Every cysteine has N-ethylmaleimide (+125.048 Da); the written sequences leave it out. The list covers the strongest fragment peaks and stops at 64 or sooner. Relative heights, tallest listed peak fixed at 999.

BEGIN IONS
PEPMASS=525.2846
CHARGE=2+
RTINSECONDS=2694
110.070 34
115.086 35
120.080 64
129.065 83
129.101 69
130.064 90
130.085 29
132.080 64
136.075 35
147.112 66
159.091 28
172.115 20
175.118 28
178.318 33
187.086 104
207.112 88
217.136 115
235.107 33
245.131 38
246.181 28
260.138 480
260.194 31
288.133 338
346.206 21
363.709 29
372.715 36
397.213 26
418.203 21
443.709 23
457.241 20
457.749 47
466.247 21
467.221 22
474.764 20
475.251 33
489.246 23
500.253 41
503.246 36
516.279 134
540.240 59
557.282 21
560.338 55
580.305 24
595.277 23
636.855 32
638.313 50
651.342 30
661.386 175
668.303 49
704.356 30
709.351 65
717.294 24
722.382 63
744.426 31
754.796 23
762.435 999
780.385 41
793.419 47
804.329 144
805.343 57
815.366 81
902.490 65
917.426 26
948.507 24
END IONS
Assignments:
147.112	y1
260.194	y2
560.338	y5
661.386	y6
762.435	y7
948.507	y8
474.764	y8(2+)
288.133	b2
129.101	y1-H2O
130.085	y1-NH3
744.426	y7-H2O
372.715	y7-H2O(2+)
466.247	y8-NH3(2+)
260.138	a2
516.279	parent-H2O(2+)
159.091	W immonium
Best hit: TWTTSNVLK
How sure: 0.99
Alternatives: none close
Intensity explained: 54%
Cleavages seen: 6 of 8
Precursor neutral mass: 1048.555 Da
Termini: one end was not made by the enzyme
Order not fixed by the main ion series: S5-V7

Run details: Species listed for the study: Yarrowia lipolytica and Rhodotorula toruloides. The sample: strain: IFO0880; material: cells; method: label-free data-dependent acquisition, Orbitrap Fusion Lumos. The proteins underwent trypsin digestion. Fragmentation by HCD.